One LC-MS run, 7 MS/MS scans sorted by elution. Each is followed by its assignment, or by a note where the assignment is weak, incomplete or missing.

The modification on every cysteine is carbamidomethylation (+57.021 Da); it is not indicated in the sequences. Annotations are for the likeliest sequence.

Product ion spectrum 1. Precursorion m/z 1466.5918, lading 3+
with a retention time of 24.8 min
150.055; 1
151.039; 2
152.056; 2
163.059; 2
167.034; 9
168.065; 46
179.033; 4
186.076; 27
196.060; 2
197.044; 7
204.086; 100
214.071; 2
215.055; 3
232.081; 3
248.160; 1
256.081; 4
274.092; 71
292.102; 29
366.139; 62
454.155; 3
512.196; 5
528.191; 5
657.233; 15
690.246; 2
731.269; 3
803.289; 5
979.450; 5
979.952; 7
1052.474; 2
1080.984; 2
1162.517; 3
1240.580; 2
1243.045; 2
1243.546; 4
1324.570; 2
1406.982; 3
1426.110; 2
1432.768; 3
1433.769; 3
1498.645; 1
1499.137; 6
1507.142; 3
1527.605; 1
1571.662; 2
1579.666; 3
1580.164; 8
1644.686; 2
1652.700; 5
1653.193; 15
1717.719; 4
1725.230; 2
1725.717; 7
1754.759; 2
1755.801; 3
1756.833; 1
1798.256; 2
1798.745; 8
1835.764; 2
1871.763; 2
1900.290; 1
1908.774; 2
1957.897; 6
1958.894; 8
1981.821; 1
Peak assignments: none made
Candidates: unidentified

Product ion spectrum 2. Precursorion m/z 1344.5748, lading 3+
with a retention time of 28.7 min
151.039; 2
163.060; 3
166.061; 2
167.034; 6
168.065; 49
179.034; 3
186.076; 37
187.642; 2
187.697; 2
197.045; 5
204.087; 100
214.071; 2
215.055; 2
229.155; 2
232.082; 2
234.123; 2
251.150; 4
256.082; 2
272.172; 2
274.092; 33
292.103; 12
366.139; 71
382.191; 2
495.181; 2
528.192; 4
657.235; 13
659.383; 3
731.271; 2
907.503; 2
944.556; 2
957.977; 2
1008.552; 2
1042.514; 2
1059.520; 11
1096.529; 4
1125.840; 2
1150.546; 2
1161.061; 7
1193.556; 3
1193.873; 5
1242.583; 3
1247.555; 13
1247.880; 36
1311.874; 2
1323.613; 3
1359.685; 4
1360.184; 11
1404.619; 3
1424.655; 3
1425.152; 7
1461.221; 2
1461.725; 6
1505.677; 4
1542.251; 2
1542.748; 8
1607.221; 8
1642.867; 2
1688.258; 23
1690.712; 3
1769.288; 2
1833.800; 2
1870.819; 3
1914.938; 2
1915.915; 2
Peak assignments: y2 (272.17); y6 (659.38); y9 (944.56); b2 (251.15); b3 (382.19); oxonium HexNAc-2H2O (168.07); oxonium HexNAc-H2O (186.08); oxonium HexNAc (204.09); oxonium NeuAc-H2O (274.09); oxonium NeuAc (292.10); oxonium HexHexNAc (366.14); oxonium Hex2HexNAc (528.19); oxonium HexHexNAcNeuAc (657.24); Y0²⁺ (957.98); Y1²⁺ (1059.52); Y2²⁺ (1161.06); Y0 (1914.94)
Candidates:
#1 IHMDCSN[+2116.7564]LTALATSKPR - 90%
PTMs: an N-glycan of composition HexNAc5Hex5NeuAc1 on N7 | Error: +0.3 ppm

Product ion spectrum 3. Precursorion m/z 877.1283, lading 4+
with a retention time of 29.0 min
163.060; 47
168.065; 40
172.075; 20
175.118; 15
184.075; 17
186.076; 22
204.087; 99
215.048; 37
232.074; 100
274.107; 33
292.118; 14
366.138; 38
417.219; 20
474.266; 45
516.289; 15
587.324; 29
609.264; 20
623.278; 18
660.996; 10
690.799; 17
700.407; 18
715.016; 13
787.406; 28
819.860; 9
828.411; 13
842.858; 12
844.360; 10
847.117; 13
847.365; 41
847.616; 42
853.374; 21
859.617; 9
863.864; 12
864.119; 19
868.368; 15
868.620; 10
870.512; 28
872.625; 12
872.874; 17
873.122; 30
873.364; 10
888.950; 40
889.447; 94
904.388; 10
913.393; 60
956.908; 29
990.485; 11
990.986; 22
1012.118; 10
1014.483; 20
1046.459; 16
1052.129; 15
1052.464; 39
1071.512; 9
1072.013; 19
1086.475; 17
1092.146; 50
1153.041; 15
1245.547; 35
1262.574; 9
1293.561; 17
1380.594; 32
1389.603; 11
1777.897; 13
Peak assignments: y1 (175.12); y3 (417.22); y4 (516.29); y5 (587.32); y6 (700.41); y8 (870.51); oxonium HexNAc-2H2O (168.07); oxonium HexNAc-H2O (186.08); oxonium HexNAc (204.09); oxonium HexHexNAc (366.14); Y0²⁺ (787.41); Y1²⁺ (888.95); Y2²⁺ (990.49); Y3²⁺ (1071.51); Y2²⁺ isotope (990.99); Y3²⁺ isotope (1072.01)
Candidates:
#1 NM[+15.9949]SNQLGLLAVNQR plus an N-glycan near 1931 Da; its composition is open, taking the precursor as the M+1 isotope peak - 90%

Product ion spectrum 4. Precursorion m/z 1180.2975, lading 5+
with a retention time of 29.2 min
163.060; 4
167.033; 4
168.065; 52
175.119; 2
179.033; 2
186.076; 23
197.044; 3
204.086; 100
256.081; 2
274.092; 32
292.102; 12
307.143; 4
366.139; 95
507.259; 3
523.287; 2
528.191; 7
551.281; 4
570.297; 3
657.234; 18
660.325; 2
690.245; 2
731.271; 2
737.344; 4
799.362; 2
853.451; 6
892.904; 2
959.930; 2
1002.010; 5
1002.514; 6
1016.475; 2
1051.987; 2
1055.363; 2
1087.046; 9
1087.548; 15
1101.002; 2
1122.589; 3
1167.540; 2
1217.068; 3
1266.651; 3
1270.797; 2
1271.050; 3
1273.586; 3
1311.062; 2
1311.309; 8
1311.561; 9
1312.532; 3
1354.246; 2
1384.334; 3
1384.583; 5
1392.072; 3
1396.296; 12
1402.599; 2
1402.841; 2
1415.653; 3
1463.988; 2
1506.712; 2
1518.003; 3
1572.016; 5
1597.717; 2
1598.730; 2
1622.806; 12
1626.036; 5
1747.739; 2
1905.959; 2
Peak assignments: y2 (307.14); y4 (507.26); b5 (660.33); b13 (1597.72); b13²⁺ (799.36); b16²⁺ (959.93); b17²⁺ (1016.48); b18²⁺ (1051.99); b22²⁺ (1273.59); oxonium HexNAc-2H2O (168.07); oxonium HexNAc-H2O (186.08); oxonium HexNAc (204.09); oxonium NeuAc-H2O (274.09); oxonium NeuAc (292.10); oxonium HexHexNAc (366.14); oxonium Hex2HexNAc (528.19); oxonium HexHexNAcNeuAc (657.23); Y1³⁺ (1396.30); Y2³⁺ (1463.99); Y3³⁺ (1518.00); Y4³⁺ (1572.02); Y5³⁺ (1626.04); b13 isotope (1598.73)
Candidates:
#1 RCSQKPVTHCVEDGTYLATEVNPADTCCN[+1913.6770]ITVCK - 90%
PTMs: an N-glycan of composition HexNAc4Hex5NeuAc1 on N29 | Error: +0.0 ppm

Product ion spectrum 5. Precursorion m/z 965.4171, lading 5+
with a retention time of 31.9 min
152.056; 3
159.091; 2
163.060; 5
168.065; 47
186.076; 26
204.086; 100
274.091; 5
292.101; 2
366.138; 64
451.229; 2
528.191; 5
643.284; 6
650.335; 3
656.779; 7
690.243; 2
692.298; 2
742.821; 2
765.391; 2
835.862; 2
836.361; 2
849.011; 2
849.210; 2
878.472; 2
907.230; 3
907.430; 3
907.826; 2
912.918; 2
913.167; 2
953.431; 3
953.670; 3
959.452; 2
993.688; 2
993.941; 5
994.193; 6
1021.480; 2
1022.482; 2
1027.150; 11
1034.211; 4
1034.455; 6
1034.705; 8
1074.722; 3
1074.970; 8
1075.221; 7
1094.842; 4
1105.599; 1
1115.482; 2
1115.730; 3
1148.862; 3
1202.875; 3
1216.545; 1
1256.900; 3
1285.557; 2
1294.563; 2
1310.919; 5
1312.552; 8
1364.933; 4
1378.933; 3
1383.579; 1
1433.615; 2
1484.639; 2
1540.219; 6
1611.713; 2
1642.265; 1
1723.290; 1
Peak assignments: y6 (650.34); y12 (1312.55); y12²⁺ (656.78); y13 (1383.58); y13²⁺ (692.30); y14 (1484.64); y14²⁺ (742.82); y15²⁺ (835.86); b4 (451.23); b8 (765.39); b9 (878.47); b11 (1105.60); oxonium HexNAc-2H2O (168.07); oxonium HexNAc-H2O (186.08); oxonium HexNAc (204.09); oxonium HexHexNAc (366.14); oxonium Hex2HexNAc (528.19); Y0³⁺ (959.45); Y1³⁺ (1027.15); Y2³⁺ (1094.84); Y3³⁺ (1148.86); Y4³⁺ (1202.88); Y5³⁺ (1256.90); Y1²⁺ (1540.22); immonium W (159.09); y15²⁺ isotope (836.36)
Candidates:
#1 AEIHGGSLINLTWTAPGDDYDHGTAHK, glycosylated (about 1947 Da of glycan, composition uncertain) - 90%

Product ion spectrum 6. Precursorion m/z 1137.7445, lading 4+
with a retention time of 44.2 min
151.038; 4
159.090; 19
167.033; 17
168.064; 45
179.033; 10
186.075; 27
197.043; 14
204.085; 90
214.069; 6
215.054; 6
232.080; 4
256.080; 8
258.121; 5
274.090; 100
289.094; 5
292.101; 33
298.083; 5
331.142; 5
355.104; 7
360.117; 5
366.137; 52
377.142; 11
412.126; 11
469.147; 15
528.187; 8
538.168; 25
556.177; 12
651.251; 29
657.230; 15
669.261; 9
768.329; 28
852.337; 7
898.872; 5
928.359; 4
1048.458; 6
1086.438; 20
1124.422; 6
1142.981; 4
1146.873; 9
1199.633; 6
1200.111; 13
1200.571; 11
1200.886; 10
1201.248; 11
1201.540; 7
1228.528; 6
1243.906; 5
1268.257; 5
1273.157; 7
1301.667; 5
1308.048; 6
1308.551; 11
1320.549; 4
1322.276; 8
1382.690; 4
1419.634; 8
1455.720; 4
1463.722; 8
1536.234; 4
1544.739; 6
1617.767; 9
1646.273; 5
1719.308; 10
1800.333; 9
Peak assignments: none made
Candidates: not identified

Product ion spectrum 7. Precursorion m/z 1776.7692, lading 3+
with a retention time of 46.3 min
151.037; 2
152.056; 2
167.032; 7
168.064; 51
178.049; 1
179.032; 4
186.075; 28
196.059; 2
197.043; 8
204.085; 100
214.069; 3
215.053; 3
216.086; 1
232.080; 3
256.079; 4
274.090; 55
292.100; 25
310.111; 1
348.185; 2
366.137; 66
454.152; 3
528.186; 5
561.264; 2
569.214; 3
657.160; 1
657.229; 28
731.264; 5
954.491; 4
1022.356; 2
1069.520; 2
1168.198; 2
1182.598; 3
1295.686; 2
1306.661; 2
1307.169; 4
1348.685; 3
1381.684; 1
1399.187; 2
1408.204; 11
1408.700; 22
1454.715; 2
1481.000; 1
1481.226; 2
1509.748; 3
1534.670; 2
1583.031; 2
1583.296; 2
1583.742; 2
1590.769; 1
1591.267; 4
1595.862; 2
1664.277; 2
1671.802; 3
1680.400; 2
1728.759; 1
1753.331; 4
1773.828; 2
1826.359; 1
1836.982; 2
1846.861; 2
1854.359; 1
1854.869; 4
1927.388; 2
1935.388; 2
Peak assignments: y3 (348.19); y8 (954.49); y9 (1069.52); y10 (1182.60); y11 (1295.69); b5 (561.26); oxonium HexNAc-2H2O (168.06); oxonium HexNAc-H2O (186.08); oxonium HexNAc (204.09); oxonium NeuAc-H2O (274.09); oxonium NeuAc (292.10); oxonium HexHexNAc (366.14); oxonium Hex2HexNAc (528.19); oxonium HexHexNAcNeuAc (657.23); Y0²⁺ (1306.66); Y1²⁺ (1408.20); Y1+Fuc²⁺ (1481.23); Y2²⁺ (1509.75); Y3²⁺ (1590.77); Y4²⁺ (1671.80); Y0²⁺ isotope (1307.17); Y1²⁺ isotope (1408.70); Y3²⁺ isotope (1591.27)
Candidates:
#1 AFEN[+2715.9626]VTDLQWLILDHNLLENSK - 90%
PTMs: an N-glycan of composition HexNAc5Hex6Fuc1NeuAc2 on N4 | Error: -0.9 ppm

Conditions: Peptides were produced with trypsin as the protease. The spectra were recorded with HCD fragmentation.